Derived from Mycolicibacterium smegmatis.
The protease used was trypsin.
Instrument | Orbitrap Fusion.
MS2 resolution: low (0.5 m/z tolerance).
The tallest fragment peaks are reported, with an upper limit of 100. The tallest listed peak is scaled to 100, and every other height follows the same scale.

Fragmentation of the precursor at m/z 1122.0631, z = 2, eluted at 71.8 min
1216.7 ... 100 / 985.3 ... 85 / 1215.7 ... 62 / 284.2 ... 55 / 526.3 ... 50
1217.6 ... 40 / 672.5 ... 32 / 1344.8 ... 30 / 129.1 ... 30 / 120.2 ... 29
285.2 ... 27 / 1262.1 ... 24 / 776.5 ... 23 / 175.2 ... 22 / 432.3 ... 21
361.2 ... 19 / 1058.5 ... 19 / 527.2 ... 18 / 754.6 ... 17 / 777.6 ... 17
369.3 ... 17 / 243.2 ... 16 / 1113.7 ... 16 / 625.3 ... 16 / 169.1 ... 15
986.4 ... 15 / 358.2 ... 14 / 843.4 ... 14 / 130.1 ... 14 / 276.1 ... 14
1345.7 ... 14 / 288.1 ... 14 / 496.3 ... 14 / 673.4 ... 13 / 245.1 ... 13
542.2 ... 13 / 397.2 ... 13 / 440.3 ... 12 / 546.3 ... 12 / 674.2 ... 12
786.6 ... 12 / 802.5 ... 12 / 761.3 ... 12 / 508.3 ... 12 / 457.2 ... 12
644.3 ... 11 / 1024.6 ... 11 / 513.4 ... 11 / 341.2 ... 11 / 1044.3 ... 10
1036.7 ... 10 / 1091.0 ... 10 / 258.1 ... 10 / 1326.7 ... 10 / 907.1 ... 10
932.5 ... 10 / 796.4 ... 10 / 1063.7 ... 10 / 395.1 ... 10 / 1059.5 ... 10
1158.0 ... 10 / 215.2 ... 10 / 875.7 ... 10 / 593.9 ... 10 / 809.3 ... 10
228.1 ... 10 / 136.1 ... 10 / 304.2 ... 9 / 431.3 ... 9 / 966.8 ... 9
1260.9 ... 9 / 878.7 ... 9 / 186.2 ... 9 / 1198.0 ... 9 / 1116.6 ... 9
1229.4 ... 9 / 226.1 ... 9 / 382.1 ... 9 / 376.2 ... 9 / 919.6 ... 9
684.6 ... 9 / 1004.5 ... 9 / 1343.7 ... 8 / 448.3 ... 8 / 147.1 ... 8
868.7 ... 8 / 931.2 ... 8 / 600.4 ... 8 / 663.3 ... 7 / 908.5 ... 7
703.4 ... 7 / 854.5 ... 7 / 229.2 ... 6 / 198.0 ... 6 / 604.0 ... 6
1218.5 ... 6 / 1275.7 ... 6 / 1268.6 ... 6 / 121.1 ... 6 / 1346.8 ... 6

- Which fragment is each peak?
  175.2 [y1+ +R]; 546.3 [y4+ +EEL]; 776.5 [y6+ +TE]; 1004.5 [y8+ +EV]; 1215.7 [y10+ +PN]; 1343.7 [y11+ +K]; 786.6 [y13++ +EV]; 129.1 [b2+ +GA]; 276.1 [b3+ +F]; 672.5 [y11++ or b7+]; 120.2 [F immonium]

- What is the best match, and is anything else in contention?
  GAFPADLEVKPNEVTEEELR
ID confidence: high, 99%
Alternatives: n/a

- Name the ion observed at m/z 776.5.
  The m/z 776.5 peak is y6+, meaning the last 6 residues (TEEELR), charge 1+.